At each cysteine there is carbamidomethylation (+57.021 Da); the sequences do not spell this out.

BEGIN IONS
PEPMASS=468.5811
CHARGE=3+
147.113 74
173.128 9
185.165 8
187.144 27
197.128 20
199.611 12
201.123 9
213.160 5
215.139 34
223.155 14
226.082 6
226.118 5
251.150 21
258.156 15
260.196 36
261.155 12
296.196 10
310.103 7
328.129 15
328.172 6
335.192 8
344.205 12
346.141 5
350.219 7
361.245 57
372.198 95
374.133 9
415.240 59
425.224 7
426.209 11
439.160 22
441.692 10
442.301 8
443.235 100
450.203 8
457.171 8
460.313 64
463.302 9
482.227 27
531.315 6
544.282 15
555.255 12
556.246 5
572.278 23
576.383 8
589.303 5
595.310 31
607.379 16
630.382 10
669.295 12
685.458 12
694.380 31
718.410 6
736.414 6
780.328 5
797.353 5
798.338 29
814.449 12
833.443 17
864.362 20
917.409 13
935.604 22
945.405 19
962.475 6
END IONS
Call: RTNAENE(-18.01)FVTIK [0.85]
Calculated monoisotopic mass: 1402.7205 Da
Error: +0.7 ppm
Backbone bonds with an ion: 10 of 11
Source protein: Keratin, type II cytoskeletal 1 (KRT1, P04264)
Protein positions: 277-288
Species: Homo sapiens
Residues whose order the peaks leave open: R1-T2
Matched peaks: y1+ = 147.113 | y2+ = 260.196 | y3+ = 361.245 | y4+ = 460.313 | y5+ = 607.379 | y6+ = 718.410 | b2+ = 258.156 | b3+ = 372.198 | b4+ = 443.235 | b5+ = 572.278 | b7+ = 797.353 | y4-H2O+ = 442.301 | y7-H2O+ = 814.449 | b4-H2O+ = 425.224 | b4-NH3+ = 426.209 | b5-NH3+ = 555.255 | b6-NH3+ = 669.295 | b7-NH3+ = 780.328 | a3+ = 344.205 | a4+ = 415.240 | a5+ = 544.282 | int VT-CO = 173.128 | int TI-CO = 187.144 | int TI-H2O = 197.128 | int VT = 201.123 | int TI = 215.139 | int NE(-18.01) = 226.082

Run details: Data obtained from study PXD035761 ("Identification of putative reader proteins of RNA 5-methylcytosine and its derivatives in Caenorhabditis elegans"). Derived from Caenorhabditis elegans. The sample: material: whole worm lysate, RNA bait pulldown; time: gravid adult; medium: NGM plates with E. coli HB101. The protease here was trypsin. The mass spectrometer was Q Exactive. These are deconvoluted peaks, so an ion of higher charge, the precursor included, can appear at its 1+ m/z.